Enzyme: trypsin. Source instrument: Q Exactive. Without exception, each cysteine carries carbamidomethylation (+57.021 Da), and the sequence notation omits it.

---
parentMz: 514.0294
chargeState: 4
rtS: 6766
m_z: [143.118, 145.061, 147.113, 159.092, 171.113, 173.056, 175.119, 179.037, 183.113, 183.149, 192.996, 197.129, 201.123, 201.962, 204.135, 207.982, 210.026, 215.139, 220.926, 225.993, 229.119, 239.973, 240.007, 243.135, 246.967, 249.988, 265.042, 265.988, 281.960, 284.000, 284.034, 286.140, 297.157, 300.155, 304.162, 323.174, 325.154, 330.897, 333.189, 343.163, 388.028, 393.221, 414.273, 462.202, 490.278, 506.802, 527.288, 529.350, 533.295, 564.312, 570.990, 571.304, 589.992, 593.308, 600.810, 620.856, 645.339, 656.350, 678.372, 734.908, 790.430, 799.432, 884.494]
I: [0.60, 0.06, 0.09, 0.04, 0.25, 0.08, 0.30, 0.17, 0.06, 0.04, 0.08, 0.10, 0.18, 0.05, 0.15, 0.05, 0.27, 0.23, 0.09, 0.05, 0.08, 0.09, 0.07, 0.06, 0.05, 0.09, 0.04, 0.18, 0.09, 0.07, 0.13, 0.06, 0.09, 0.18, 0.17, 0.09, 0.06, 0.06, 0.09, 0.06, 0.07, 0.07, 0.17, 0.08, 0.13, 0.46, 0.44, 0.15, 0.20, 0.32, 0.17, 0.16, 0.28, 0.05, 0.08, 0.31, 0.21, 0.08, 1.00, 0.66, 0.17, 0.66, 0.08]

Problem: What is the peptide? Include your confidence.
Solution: GDLGIELDLDKVPVREER
Posterior probability: 0.99

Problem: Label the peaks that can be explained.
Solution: 143.118 LG-CO internal; 145.061 a2; 171.113 LG internal; 173.056 b2; 175.119 y1; 197.129 VP internal; 201.123 DL-CO internal; 215.139 IE-CO internal; 229.119 DL internal; 243.135 IE internal; 286.140 b3; 300.155 GIE internal; 304.162 y2; 325.154 b4-H2O; 343.163 b4; 393.221 y6++; 490.278 y12+++; 506.802 y8++; 533.295 y13+++; 564.312 y9++; 570.990 y14+++; 571.304 y4-H2O; 589.992 y15+++; 620.856 y10++; 678.372 y11++; 734.908 y12++; 790.430 y13-H2O++; 799.432 y13++; 884.494 y7